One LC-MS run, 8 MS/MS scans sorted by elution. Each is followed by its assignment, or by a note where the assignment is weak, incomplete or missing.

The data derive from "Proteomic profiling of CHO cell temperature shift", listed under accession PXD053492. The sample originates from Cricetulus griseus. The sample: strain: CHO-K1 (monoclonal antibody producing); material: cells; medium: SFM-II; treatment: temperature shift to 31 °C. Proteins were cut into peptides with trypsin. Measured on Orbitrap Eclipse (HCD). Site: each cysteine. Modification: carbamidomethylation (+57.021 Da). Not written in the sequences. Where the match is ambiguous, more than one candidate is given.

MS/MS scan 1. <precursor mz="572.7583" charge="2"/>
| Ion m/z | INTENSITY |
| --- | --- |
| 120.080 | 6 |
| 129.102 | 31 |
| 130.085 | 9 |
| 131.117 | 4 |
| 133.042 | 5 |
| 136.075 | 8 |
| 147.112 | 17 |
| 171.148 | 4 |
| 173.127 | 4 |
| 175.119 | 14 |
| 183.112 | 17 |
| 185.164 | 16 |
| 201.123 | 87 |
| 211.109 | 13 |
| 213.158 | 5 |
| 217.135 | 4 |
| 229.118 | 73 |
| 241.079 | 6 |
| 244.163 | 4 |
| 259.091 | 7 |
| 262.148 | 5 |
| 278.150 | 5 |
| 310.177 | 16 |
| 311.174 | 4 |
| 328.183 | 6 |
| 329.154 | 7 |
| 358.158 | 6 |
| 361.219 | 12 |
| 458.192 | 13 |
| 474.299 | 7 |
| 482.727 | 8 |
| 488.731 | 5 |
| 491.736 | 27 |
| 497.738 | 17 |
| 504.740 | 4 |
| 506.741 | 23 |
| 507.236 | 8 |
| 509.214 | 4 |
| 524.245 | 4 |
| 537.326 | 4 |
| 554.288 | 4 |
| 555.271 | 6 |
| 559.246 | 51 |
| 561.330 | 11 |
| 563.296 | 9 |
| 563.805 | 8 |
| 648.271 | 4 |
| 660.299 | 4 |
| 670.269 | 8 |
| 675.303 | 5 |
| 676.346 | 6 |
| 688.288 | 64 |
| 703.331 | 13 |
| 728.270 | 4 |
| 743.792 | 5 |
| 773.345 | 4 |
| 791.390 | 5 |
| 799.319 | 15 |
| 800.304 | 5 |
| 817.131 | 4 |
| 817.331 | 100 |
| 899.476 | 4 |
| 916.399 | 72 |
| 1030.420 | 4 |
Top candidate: EVVEETEN(-17.03)GR [likely, 75%]
Peak assignments:
  175.119 y1
  201.123 a2
  211.109 b2-H2O
  229.118 b2
  241.079 internal EE-H2O
  259.091 internal EE
  310.177 b3-H2O
  328.183 b3
  329.154 y3
  358.158 internal VEE
  559.246 y5
  688.288 y6
  799.319 y7-H2O
  800.304 y7-NH3
  817.331 y7
  916.399 y8

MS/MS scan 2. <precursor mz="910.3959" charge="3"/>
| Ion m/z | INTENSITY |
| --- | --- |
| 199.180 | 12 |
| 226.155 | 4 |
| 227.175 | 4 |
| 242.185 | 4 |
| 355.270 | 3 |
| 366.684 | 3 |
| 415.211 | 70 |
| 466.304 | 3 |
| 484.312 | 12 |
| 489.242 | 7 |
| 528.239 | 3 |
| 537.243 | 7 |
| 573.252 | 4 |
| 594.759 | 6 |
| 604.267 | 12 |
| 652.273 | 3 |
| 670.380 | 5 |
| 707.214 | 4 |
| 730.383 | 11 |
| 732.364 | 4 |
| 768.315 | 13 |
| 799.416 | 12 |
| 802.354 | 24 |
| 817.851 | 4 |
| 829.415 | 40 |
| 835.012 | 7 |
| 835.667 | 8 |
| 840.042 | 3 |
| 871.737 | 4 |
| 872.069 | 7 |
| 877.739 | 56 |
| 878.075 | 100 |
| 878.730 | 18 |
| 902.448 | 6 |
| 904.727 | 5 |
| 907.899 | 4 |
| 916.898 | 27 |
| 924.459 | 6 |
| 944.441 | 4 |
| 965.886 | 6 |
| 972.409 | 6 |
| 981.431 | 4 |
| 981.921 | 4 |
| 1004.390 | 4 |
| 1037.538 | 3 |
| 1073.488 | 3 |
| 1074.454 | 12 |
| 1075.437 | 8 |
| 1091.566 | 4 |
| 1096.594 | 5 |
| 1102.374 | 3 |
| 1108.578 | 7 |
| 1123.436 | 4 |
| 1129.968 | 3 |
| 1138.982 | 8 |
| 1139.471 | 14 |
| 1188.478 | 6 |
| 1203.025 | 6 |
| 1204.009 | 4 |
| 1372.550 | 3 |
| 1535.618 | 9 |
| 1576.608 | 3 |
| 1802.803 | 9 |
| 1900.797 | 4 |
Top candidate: LLKEGEEPTVYS(+79.97)DDEDPKDENAR [near certain, 99%]
Formula: C111H174N29O49P | Calculated monoisotopic mass: 2728.1753 Da | Cleavages seen: 14 of 22 | Stretches of unproven order: G5-E6, P8-V10, Y11-S12, E20-R23
Peak assignments:
  199.180 a2
  226.155 internal PK
  227.175 b2
  242.185 internal LK
  355.270 b3
  366.684 y6++
  415.211 y7++
  466.304 b4-H2O
  484.312 b4
  489.242 y4
  528.239 y9-H2O++
  537.243 y9++
  594.759 y10++
  604.267 y5
  652.273 y11++
  670.380 b6
  732.364 y6
  768.315 y13-H3PO4++
  799.416 b7
  817.851 y14-H3PO4++
  829.415 y7
  835.012 y21+++
  877.739 precursor-H3PO4+++
  878.075 precursor-H3PO4+++ M+1
  904.727 precursor-NH3+++
  916.898 y16-H3PO4++
  944.441 y8
  965.886 y16++
  1073.488 y9
  1074.454 y19-H3PO4++
  1096.594 b10
  1123.436 y19++
  1138.982 y20-H3PO4++
  1203.025 y21-H3PO4++
  1372.550 y12-H3PO4
  1535.618 y13-H3PO4
  1802.803 b16-H3PO4

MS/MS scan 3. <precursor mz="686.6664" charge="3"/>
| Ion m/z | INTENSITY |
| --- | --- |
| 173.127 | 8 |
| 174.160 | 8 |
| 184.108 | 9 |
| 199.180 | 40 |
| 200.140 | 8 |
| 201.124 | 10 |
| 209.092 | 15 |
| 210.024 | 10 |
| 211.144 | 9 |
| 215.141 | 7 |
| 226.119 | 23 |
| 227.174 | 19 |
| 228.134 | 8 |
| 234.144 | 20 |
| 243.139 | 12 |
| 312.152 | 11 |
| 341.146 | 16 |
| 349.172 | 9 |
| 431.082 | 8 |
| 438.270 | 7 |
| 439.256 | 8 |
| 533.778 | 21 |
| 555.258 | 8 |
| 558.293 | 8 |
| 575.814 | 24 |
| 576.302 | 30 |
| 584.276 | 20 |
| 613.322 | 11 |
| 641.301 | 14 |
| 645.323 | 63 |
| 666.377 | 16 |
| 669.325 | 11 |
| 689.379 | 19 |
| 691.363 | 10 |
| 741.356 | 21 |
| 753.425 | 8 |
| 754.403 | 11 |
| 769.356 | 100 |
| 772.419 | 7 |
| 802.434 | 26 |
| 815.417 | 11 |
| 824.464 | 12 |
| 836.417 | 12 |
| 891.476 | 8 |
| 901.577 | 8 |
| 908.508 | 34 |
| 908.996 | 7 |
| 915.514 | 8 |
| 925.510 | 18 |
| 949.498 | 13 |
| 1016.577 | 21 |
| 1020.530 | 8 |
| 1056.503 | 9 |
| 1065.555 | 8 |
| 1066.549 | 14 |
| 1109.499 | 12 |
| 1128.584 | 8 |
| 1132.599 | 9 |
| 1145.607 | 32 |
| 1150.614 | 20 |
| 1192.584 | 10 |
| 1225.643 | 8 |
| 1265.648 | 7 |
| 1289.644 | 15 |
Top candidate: NRDPTGQPGGELM(+15.99)LGGIDSK [near certain, 99%]
Formula: C84H140N26O32S | Calculated monoisotopic mass: 2056.9848 Da | Cleavages seen: 10 of 19 | Stretches of unproven order: N1-T5, G9-E11, G15-I17, S19-K20
Peak assignments:
  228.134 internal LGG
  234.144 y2
  312.152 b6-H2O++
  341.146 internal PGGE
  349.172 y3
  555.258 b11++
  558.293 y6-H2O
  576.302 y6
  584.276 b5
  613.322 y13-CH4SO++
  641.301 b6
  645.323 y13++
  689.379 y7
  769.356 b7
  772.419 y8-CH4SO
  836.417 y8
  949.498 y9
  1109.499 b11
  1128.584 y12-CH4SO
  1192.584 y12
  1225.643 y13-CH4SO
  1289.644 y13

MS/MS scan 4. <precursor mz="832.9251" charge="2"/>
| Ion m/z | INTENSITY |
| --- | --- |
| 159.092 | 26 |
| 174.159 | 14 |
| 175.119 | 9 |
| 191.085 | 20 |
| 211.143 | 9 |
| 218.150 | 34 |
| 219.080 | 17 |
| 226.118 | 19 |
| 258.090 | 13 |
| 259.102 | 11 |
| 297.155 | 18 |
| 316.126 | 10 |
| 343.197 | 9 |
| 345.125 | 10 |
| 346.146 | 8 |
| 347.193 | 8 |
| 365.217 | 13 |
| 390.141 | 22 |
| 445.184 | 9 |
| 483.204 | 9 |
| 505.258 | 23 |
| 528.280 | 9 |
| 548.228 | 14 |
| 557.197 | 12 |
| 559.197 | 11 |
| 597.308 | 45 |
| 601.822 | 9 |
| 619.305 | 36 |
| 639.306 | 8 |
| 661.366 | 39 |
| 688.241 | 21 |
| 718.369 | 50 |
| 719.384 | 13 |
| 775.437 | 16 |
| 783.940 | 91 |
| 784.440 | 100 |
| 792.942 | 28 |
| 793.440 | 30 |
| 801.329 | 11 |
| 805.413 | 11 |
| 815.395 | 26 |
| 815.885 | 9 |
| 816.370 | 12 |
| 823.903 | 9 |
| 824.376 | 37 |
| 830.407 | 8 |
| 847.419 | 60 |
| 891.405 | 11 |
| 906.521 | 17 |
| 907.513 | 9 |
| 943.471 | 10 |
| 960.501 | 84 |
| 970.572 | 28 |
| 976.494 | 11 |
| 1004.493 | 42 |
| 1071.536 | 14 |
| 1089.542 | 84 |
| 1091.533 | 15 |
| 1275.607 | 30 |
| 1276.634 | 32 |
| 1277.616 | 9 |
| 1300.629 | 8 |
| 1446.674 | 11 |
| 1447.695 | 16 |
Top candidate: RLGSNS(+79.97)PVLPQAFAK [likely, 80%]
Peak assignments:
  218.150 y2
  259.102 internal GSN
  297.155 internal PQA
  365.217 y3
  528.280 b5
  597.308 b6-H3PO4
  661.366 y6
  783.940 precursor-H3PO4++
  784.440 precursor-H3PO4++ M+1
  793.440 b8-H3PO4
  891.405 b8
  906.521 b9-H3PO4
  970.572 y9
  976.494 a9
  1004.493 b9
  1300.629 b12
  1447.695 b13

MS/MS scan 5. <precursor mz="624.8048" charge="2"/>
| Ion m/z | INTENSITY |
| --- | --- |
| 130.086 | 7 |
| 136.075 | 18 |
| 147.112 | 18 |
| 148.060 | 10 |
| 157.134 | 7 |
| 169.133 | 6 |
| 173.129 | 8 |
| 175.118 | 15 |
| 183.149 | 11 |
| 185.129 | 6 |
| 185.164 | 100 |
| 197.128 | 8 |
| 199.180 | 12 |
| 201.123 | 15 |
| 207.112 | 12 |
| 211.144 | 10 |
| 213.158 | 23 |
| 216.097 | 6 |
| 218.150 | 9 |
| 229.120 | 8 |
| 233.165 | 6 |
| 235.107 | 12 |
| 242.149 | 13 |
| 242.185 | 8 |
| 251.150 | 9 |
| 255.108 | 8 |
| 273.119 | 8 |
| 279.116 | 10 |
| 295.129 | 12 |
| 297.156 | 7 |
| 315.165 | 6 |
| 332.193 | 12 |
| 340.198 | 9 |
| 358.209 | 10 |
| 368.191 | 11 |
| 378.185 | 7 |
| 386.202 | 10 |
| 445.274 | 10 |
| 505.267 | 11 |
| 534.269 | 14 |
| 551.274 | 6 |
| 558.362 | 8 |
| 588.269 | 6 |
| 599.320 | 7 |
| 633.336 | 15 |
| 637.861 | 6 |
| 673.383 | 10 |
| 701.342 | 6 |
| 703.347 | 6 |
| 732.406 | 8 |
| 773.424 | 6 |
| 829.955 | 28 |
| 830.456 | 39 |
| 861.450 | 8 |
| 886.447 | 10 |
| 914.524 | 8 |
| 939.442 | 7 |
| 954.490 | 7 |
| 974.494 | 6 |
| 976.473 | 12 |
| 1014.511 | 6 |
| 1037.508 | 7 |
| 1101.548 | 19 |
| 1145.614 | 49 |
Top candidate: FSQMLHPIFE [toss-up, 55%]
Peak assignments:
  148.060 y1
  207.112 a2
  235.107 b2
  295.129 y2
  505.267 y4
  551.274 b9++
  886.447 y7
  954.490 b8
  1014.511 y8
  1101.548 b9

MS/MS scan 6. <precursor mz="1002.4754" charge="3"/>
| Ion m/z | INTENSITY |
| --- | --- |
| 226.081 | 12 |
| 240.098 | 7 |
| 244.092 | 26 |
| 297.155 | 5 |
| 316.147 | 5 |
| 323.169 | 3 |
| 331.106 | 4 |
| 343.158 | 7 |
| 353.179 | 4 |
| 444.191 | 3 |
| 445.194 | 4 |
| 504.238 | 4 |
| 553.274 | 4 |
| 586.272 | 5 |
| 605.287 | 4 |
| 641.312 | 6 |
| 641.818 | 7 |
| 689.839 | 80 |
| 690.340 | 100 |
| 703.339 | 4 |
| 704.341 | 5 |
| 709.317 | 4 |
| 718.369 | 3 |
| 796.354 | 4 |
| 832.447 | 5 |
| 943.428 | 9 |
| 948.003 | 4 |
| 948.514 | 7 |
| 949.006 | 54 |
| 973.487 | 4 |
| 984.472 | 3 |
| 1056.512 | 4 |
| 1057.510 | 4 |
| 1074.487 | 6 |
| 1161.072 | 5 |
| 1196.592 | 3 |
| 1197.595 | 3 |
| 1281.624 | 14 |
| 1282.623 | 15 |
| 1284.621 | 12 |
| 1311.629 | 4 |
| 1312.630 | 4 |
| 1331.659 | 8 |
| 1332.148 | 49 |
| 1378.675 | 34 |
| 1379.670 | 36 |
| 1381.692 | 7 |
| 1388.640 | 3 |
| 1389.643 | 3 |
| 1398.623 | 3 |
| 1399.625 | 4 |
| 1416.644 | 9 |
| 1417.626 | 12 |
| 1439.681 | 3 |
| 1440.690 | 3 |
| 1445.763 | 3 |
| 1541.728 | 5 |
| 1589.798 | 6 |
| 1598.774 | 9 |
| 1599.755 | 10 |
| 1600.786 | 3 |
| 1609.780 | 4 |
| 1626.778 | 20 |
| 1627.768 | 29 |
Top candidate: unknown

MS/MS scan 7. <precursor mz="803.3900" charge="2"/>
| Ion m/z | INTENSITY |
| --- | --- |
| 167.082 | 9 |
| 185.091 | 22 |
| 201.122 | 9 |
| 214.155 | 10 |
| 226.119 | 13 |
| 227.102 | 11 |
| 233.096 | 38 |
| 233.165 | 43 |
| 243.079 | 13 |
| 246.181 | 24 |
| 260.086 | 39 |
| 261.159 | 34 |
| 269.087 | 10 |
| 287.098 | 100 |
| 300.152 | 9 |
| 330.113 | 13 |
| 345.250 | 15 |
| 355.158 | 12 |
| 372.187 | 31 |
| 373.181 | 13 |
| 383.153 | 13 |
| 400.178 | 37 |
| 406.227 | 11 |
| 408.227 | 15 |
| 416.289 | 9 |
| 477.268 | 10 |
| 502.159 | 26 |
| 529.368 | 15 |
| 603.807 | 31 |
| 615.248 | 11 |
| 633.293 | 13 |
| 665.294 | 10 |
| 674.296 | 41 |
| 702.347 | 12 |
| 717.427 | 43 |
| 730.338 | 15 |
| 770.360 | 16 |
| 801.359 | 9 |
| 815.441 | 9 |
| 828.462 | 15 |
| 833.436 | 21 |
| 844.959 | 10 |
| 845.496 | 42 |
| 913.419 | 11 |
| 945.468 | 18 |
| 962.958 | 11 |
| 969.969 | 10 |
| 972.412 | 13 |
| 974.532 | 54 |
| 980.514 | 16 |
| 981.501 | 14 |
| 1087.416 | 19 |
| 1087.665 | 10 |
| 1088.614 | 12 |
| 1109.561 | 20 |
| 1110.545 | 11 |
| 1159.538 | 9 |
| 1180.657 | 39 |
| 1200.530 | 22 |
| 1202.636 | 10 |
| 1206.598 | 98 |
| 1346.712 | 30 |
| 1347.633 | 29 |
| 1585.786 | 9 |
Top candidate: N(+0.98)GNLPEFGDAIATASK [likely, 65%] / NGN(+0.98)LPEFGDAIATASK [long shot, 20%]
Peak assignments for the first candidate:
  269.087 b3-H2O
  287.098 b3
  372.187 a4
  383.153 b4-NH3
  400.178 b4
  406.227 y4
  477.268 y5
  603.807 y12++
  815.441 y9-H2O
  833.436 y9
  980.514 y10
  1109.561 y11
  1200.530 b12
  1206.598 y12

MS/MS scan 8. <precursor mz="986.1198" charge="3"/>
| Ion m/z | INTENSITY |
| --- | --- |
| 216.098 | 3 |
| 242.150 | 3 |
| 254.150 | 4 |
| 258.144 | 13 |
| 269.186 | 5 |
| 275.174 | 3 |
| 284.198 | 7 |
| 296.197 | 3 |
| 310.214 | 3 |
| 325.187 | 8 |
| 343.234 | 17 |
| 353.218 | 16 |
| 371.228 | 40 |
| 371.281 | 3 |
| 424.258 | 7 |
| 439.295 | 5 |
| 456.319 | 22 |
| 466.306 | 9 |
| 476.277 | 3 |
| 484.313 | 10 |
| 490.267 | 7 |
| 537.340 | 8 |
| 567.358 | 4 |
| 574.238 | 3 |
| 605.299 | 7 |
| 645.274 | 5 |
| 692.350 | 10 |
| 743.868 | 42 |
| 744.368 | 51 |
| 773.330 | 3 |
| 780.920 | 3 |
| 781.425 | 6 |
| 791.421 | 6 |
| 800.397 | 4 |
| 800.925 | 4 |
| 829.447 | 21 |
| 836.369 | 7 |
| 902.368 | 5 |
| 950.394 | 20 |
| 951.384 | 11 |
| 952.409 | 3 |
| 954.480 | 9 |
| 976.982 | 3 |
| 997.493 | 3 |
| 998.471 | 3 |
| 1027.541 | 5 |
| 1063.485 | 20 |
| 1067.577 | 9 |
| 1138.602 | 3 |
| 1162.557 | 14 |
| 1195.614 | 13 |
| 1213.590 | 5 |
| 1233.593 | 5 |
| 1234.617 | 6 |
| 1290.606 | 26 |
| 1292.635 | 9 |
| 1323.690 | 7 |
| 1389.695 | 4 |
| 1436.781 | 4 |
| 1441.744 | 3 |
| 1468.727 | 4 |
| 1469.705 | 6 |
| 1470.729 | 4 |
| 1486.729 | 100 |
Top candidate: MDAQQAQESEEGSQLQGALYVSEELSK at M+1 [very likely, 90%]
Formula: C122H195N33O50S | Calculated monoisotopic mass: 2954.3451 Da | Cleavages seen: 13 of 26 | Stretches of unproven order: M1-Q5, S9-Q14, S22-E23, E24-K27
Peak assignments:
  476.277 y4
  574.238 b5
  645.274 b6
  692.350 y6
  773.330 b7
  791.421 y7
  902.368 b8
  954.480 y8
  1067.577 y9
  1138.602 y10
  1195.614 y11
  1323.690 y12
  1436.781 y13